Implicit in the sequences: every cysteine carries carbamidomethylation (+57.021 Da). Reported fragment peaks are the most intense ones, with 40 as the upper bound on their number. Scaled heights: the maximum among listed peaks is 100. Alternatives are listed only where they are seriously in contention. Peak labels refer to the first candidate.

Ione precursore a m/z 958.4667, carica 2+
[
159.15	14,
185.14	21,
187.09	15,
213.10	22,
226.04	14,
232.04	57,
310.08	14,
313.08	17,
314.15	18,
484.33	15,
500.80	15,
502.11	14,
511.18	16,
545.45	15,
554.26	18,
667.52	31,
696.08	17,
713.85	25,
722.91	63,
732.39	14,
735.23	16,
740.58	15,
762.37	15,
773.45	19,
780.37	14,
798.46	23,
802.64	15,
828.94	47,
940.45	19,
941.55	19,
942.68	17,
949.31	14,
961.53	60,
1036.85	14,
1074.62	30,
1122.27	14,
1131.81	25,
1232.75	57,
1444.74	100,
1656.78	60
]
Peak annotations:
- 185.14: y1 +R[Label:13C(6)15N(4)]
- 313.08: y3 +AG
- 554.26: y5 +QL
- 667.52: y6 +L
- 798.46: y7 +M
- 961.53: y8 +Y
- 1074.62: y9 +L
- 1131.81: y10 +G
- 1232.75: y11 +T
- 1444.74: y13 +PD
- 722.91: y13^2+
- 1656.78: y15 +PD
- 828.94: y15^2+
- 713.85: y13-H2O^2+
- 232.04: a2
- 780.37: y7-H2O or y14^2+
- 949.31: p-H2O^2+
Candidate: CVPDPDTGLYMLQLAGR[Label:13C(6)15N(4)]
Estimated confidence: 99%
PTMs: a heavy SILAC label on R17 | Formula: C76[13C]6H132N18[15N]4O26S2 | Theoretical neutral mass: 1914.9207 Da | Precursor mass error: -1.0 ppm | Explained intensity: 65% | Protein match: Epiplakin (EPPK1, P58107) | Organism: Homo sapiens | Neutral mass: 1914.919 Da

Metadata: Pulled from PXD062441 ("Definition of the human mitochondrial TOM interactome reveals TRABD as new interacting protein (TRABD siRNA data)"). The sample originates from Homo sapiens. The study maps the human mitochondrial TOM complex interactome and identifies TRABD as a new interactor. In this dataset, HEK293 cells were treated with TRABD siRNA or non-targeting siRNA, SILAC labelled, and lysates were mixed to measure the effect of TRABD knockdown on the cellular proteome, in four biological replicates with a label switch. SILAC-labelled HEK293 Flp-In T-REx cells, siRNA knockdown for 72 h, equal lysate amounts mixed, urea lysis, reduction/alkylation, tryptic in-solution digestion; Vanquish Neo UHPLC coupled to Orbitrap Ascend Tribrid. Conditions of this sample: strain: HEK293 Flp-In T-REx; material: whole cell lysate; medium: SILAC DMEM high glucose with 10% dialyzed FBS; time: 72 h after siRNA transfection; silac mix: TRABD siRNA versus non-targeting siRNA. The digesting enzyme was trypsin. Acquisition: HCD on Orbitrap Ascend. Expect fragment mass errors of up to 0.5 m/z.